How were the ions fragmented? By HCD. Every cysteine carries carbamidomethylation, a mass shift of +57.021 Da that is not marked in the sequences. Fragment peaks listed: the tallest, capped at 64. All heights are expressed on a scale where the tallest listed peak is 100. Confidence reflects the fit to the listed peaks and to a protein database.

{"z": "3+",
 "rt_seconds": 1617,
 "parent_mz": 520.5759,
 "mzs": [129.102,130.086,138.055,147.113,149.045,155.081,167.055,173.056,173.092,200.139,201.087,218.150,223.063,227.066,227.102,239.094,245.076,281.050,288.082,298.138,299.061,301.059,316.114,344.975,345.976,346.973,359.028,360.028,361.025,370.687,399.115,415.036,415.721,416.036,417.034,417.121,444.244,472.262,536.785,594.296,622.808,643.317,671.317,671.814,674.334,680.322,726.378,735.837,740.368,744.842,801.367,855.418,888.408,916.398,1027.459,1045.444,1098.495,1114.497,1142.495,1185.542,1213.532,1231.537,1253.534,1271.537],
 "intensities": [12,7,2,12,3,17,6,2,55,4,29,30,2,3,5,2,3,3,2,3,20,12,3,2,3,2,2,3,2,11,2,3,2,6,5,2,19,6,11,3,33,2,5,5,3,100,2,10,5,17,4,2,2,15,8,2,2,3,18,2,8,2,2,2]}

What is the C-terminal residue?
Residue: lysine (K).

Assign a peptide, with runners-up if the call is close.
AEDGDELRTEPEAK
Reliability: almost certain

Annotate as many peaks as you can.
[(129.10, "y1-H2O"), (130.09, "y1-NH3"), (147.11, "y1"), (173.06, "int. DG"), (173.09, "a2"), (200.14, "y2-H2O"), (201.09, "b2"), (218.15, "y2"), (227.07, "int. ED-H2O"), (227.10, "int. EP"), (245.08, "int. ED"), (288.08, "int. DGD"), (298.14, "int. PEA"), (316.11, "b3"), (415.72, "y7^2+"), (417.12, "int. EDGD"), (444.24, "y4"), (472.26, "y8^2+"), (536.79, "y9^2+"), (594.30, "y10^2+"), (622.81, "y11^2+"), (671.32, "y12-H2O^2+"), (671.81, "y12-NH3^2+"), (674.33, "y6"), (680.32, "y12^2+"), (735.84, "y13-H2O^2+"), (744.84, "y13^2+"), (1185.54, "a11"), (1213.53, "b11")]

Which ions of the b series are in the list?
b2, b3 and b11.

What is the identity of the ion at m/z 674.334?
The identity of the m/z 674.334 peak is y6: the last 6 residues (TEPEAK), charge 1+.

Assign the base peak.
The identity of the m/z 680.322 peak is y12^2+: the last 12 residues (DGDELRTEPEAK), charge 2+.

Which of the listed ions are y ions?
y1, y2, y4, y6, y7, y8, y9, y10, y11, y12 and y13.